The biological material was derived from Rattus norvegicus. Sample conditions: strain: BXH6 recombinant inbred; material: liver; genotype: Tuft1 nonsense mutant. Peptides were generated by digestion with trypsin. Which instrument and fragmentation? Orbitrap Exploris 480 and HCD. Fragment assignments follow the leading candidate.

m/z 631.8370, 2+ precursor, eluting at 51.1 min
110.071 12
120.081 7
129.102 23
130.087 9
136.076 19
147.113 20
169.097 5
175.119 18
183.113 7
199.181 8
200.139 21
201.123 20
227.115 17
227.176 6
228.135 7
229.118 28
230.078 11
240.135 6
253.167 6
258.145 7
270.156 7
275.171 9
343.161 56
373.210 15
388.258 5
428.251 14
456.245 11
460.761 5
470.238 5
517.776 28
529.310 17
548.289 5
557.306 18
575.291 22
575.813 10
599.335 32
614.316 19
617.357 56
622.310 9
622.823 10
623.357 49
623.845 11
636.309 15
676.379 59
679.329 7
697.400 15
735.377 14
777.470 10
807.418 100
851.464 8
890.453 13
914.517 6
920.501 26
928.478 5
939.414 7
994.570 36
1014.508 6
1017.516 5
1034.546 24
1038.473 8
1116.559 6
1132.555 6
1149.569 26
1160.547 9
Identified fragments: 147.113 = y1; 373.210 = y3; 529.310 = y4; 676.379 = y5; 807.418 = y6; 920.501 = y7; 460.761 = y7++; 1034.546 = y8; 517.776 = y8++; 1149.569 = y9; 575.291 = y9++; 229.118 = b2; 343.161 = b3; 456.245 = b4; 890.453 = b7; 1116.559 = b9; 129.102 = y1-H2O; 130.087 = y1-NH3; 258.145 = y2-H2O; 1017.516 = y8-NH3; 1132.555 = y9-NH3; 201.123 = a2; 428.251 = a4; 622.823 = parent-H2O++; 200.139 = int. NL-CO; 228.135 = int. NL; 230.078 = int. DN; 120.081 = immonium F
Best match: LDNLMFRPEK (0.99)
Elemental formula: C56H91N15O16S
Monoisotopic mass: 1261.6489 Da
Precursor mass error: +8.4 ppm
Explained intensity: 55%
Bond coverage: 8 of 9
Precursor neutral mass: 1261.659 Da